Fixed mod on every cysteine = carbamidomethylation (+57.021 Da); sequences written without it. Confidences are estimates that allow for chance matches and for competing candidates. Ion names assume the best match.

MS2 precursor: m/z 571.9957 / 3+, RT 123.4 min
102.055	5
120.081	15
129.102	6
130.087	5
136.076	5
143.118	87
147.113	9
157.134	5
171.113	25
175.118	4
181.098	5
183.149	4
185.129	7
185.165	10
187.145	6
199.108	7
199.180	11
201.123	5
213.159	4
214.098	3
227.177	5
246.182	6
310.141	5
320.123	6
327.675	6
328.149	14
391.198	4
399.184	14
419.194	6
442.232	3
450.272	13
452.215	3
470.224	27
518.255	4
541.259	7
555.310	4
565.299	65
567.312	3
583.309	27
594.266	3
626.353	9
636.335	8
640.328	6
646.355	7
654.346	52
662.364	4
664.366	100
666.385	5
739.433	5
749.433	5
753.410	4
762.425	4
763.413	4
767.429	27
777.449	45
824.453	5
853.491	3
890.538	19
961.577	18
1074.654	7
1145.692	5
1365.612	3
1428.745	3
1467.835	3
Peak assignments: 147.11 = y1 +K, 246.18 = y2 +V, 450.27 = y4 +GF, 565.30 = y5 +N[Deamidated], 664.37 = y6 +V, 777.45 = y7 +I, 890.54 = y8 +L, 961.58 = y9 +A, 1074.65 = y10 +I, 1145.69 = y11 +A, 171.11 = b2 +GI, 640.33 = b7, 753.41 = b8 +I, 824.45 = b9 +A, 129.10 = y1-H2O, 130.09 = y1-NH3, 143.12 = a2, 157.13 = internal-AI-CO, 181.10 = internal-PT-H2O, 185.13 = internal-AI, 185.17 = internal-IV-CO, 199.11 = internal-PT, 199.18 = internal-LI-CO, 213.16 = internal-IV, 227.18 = internal-LI, 310.14 = internal-PTE-H2O, 320.12 = internal-N[Deamidated]GF, 328.15 = internal-PTE, 399.18 = internal-PTEA, 419.19 = internal-VN[Deamidated]GF, 470.22 = internal-PTEAA, 583.31 = internal-PTEAAI, 102.06 = immonium E, 120.08 = immonium F
ID: GIPTEAAIALIVN[Deamidated]GFVK
Probability correct: 0.99
Chemical formula: C80H132N18O23
Monoisotopic mass: 1712.9713 Da
Explained intensity: 74%

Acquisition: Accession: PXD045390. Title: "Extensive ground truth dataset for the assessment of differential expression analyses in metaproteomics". Enzyme used for proteolysis: trypsin. Fragmentation by HCD; spectra measured on Orbitrap Exploris 480.